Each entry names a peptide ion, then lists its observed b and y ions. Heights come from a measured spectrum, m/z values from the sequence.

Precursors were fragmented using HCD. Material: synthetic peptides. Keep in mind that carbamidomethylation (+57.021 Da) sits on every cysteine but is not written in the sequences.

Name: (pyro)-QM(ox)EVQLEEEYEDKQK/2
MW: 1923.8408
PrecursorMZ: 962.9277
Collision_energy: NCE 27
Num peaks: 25
147.1128 110 y1
259.0747 300 b2
275.1714 130 y2
388.1173 999 b3
403.2664 290 y3
487.1857 909 b4
518.2933 200 y4
615.2443 450 b5
647.3359 180 y5
655.8091 70 y10++
719.8384 300 y11++
728.3284 430 b6
769.3727 230 y12++
810.3992 290 y6
833.8940 110 y13++
857.3710 130 b7
939.4418 280 y7
986.4135 40 b8
1068.4844 480 y8
1115.4562 30 b9
1197.5270 709 y9
1310.6111 629 y10
1438.6697 330 y11
1537.7380 30 y12
1778.7426 30 b14

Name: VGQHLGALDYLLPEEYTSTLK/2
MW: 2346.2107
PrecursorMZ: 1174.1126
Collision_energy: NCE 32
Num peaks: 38
147.1128 80 y1
157.0972 10 b2
260.1969 100 y2
285.1557 50 b3
361.2445 100 y3
422.2146 430 b4
448.2766 180 y4
527.7695 10 b10++
535.2987 629 b5
549.3243 180 y5
584.3115 20 b11++
592.3202 170 b6
663.3573 340 b7
712.3876 160 y6
776.4413 230 b8
818.4225 10 b15++
841.4302 100 y7
891.4683 310 b9
899.9542 10 b16++
950.4780 10 b17++
970.4728 30 y8
1032.0385 110 y18++
1054.5316 240 b10
1067.5255 999 y9
1124.5785 20 y20++
1167.6157 370 b11
1180.6096 220 y10
1280.6997 490 b12
1293.6936 100 y11
1456.7570 140 y12
1506.7952 20 b14
1571.7839 120 y13
1635.8376 30 b15
1684.8680 90 y14
1755.9052 40 y15
1798.9010 10 b16
1812.9265 210 y16
1926.0106 60 y17

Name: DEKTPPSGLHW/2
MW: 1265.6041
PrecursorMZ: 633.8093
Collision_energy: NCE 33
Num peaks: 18
205.0972 50 y1
245.0768 80 b2
342.1561 310 y2
348.6768 20 y6++
373.1718 170 b3
397.2032 180 y7++
455.2401 20 y3
474.2195 480 b4
511.7745 60 y9++
512.2616 50 y4
531.7643 50 b10++
576.2958 30 y10++
599.2936 40 y5
696.3464 160 y6
793.3992 999 y7
894.4468 180 y8
925.4625 50 b9
1022.5418 20 y9